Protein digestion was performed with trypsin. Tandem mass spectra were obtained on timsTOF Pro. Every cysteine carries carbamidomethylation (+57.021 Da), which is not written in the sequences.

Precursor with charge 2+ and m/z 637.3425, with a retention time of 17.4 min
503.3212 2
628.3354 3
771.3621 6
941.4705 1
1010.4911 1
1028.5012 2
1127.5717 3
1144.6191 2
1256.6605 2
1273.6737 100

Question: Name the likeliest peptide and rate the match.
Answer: {"ERLEQDLGSVK": 0.99}

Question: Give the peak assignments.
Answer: y5 = 503.3212, b6 = 771.3621, b8 = 941.4705, b9 = 1028.5012, b10 = 1127.5717, b9-18 = 1010.4911, precursor-18^2+ = 628.3354, precursor = 1273.6737

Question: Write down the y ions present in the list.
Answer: y5.

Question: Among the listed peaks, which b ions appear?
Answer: b6, b8, b9 and b10.